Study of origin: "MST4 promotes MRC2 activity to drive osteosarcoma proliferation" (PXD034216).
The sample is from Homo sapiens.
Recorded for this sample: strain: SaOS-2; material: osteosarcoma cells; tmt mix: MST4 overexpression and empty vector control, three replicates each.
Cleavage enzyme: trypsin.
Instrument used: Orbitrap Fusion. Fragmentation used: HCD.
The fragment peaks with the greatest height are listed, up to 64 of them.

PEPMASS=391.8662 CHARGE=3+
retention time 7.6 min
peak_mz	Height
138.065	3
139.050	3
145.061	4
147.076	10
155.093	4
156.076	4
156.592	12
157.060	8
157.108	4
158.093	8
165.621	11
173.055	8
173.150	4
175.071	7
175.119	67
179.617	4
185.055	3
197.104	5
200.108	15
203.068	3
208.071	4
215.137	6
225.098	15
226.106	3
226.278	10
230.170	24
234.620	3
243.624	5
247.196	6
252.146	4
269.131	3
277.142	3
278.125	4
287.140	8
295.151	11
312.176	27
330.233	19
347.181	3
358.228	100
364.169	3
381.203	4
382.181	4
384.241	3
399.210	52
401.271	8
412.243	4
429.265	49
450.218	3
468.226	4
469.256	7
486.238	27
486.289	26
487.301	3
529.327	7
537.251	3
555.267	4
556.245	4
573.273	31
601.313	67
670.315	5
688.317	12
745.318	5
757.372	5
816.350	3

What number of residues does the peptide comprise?
Residues: 9.

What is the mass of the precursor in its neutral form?
Taking the proton mass 1.00728 off the m/z and then multiplying by 3 gives 1172.577 Da.

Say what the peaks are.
[(175.12, "y1"), (312.18, "y2"), (156.59, "y2^2+"), (399.21, "y3"), (200.11, "y3^2+"), (486.24, "y4"), (243.62, "y4^2+"), (573.27, "y5"), (287.14, "y5^2+"), (745.32, "y7"), (816.35, "y8"), (358.23, "b1"), (429.27, "b2"), (486.29, "b3"), (601.31, "b4"), (157.11, "y1-18"), (158.09, "y1-17"), (295.15, "y2-17"), (382.18, "y3-17"), (468.23, "y4-18"), (234.62, "y4-18^2+"), (555.27, "y5-18"), (556.25, "y5-17"), (412.24, "b2-17"), (469.26, "b3-17"), (757.37, "b6-18"), (330.23, "a1"), (401.27, "a2"), (145.06, "int(GD-28)"), (147.08, "int(SS-28)"), (157.06, "int(SS-18)"), (173.06, "int(GD)"), (175.07, "int(SS)"), (197.10, "int(SH-28)"), (225.10, "int(SH)"), (230.17, "intact tag")]

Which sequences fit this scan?
(+229.16)-QAGDSSSHR (confident)

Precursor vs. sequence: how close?
The theoretical m/z is 391.8652, which gives an error of +2.6 ppm.

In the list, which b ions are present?
b1, b2, b3 and b4.

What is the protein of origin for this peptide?
Sperm-associated antigen 1 (SPAG1, Q07617), residues 605 to 613.